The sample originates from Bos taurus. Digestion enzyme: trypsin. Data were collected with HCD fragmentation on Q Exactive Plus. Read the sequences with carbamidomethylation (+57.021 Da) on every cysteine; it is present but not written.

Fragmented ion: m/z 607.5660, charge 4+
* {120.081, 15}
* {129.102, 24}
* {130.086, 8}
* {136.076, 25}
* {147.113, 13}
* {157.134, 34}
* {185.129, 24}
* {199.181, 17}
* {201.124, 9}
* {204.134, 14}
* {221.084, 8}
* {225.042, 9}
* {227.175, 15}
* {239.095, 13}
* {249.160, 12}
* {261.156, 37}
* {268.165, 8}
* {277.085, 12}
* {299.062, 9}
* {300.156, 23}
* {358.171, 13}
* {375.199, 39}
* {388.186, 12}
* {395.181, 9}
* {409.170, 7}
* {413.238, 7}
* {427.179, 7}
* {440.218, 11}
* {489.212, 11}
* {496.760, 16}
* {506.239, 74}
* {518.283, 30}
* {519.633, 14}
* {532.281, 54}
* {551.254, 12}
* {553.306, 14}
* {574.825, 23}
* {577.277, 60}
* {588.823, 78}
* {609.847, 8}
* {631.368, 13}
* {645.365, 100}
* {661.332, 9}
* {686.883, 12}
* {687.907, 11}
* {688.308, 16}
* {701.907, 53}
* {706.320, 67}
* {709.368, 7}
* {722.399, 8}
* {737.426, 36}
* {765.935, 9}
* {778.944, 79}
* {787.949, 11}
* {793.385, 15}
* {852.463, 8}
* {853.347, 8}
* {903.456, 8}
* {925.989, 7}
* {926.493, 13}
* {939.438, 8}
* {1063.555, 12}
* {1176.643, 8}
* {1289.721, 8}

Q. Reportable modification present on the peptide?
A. Yes, report oxidation on M15.

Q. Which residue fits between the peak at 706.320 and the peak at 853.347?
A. The distance between the peaks is 147.027, which fits the residue mass of methionine (M) with oxidation, 147.035.

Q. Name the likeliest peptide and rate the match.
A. LADLIERDHLLLATM(ox)EAMNGGK (99%)

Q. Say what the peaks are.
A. y1 = 147.113 | y2 = 204.134 | y3 = 261.156 | y4 = 375.199 | y5 = 506.239 | y6 = 577.277 | y7 = 706.320 | y8 = 853.347 | y8++ = 427.179 | b2 = 185.129 | b3 = 300.156 | b4 = 413.238 | b8 = 926.493 | b9 = 1063.555 | b9++ = 532.281 | b10 = 1176.643 | b10++ = 588.823 | b11 = 1289.721 | b11++ = 645.365 | b12++ = 701.907 | b13++ = 737.426 | b14++ = 787.949 | b16++ = 925.989 | y1-H2O = 129.102 | y1-NH3 = 130.086 | y4-NH3 = 358.171 | y5-NH3 = 489.212 | y7-H2O = 688.308 | y8-CH4SO++ = 395.181 | b14-H2O++ = 778.944 | b15-H2O++ = 852.463 | a2 = 157.134 | internal LI-CO = 199.181 | internal LI = 227.175 | internal M(ox)E = 277.085

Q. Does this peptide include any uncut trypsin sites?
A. 1, C-terminal to R7.

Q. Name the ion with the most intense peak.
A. Assignment for m/z 645.365: b11++, i.e. the first 11 residues (LADLIERDHLL), charge 2+.

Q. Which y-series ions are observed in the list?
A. y1, y2, y3, y4, y5, y6, y7 and y8.

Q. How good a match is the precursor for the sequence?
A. Error in ppm: +2.1 (calculated m/z 607.5647).